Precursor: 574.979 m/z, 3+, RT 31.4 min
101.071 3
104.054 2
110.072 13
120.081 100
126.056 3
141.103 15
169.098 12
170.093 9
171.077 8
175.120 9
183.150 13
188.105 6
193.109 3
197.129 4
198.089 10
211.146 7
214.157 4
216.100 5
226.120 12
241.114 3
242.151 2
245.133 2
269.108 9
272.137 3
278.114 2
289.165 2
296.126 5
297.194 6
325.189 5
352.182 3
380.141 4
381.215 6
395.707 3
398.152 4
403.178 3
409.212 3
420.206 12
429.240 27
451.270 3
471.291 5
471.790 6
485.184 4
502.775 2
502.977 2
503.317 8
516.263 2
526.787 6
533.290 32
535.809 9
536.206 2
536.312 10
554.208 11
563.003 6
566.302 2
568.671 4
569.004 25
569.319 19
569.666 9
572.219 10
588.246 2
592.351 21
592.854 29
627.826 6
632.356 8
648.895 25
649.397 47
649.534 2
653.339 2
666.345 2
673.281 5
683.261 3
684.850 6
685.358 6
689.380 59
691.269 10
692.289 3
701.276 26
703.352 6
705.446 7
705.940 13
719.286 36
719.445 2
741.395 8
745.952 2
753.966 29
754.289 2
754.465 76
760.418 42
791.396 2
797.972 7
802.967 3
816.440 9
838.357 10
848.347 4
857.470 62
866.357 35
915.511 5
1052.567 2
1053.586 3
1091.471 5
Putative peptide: QLLNAMHVIHDYLR, good, 90%
Theoretical neutral mass: 1721.9035 Da | Backbone bonds with an ion: 10 of 13 | Protein match: Alpha-1,4 glucan phosphorylase (C3Y92_18205, A0A4P6HP61) | Protein positions: 562-575 | Stretches of unproven order: Q1-L2, A5-M6, Y12-L13
Matched peaks: 101.071: a1 | 104.054: imm M | 110.072: imm H | 175.120: y1 | 214.157: a2 | 242.151: b2 | 352.182: y5(2+) | 395.707: b7-18(2+) | 451.270: y3 | 526.787: y8(2+) | 566.302: y4 | 627.826: y10(2+) | 653.339: b6-18 | 684.850: y11(2+) | 685.358: y11(2+)+i | 703.352: y5 | 741.395: y12(2+) | 791.396: b7-17 | 816.440: y6 | 915.511: y7 | 1052.567: y8
Apparently also in the isolation window: HMESSFFPAGVIMNR, charge 3, m/z 574.95; its peaks: 269.108: b2 | 289.165: y2 | 398.152: b3 | 420.206: y3 | 485.184: b4 | 533.290: y4 | 572.219: b5 | 632.356: y5 | 689.380: y6 | 719.286: b6 | 760.418: y7 | 857.470: y8 | 866.357: b7 | 1091.471: b10

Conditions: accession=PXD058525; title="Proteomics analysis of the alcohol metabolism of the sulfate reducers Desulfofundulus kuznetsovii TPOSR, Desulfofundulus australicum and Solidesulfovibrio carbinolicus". The sample: material: cells; genotype: wild type; treatment: electron donor: ethanol; dose: 20 mM; medium: sulfate basal medium with cobalt and vitamin B12; time: mid-exponential phase. The proteins had been digested by trypsin. Recorded with HCD fragmentation (instrument: Orbitrap Exploris 480).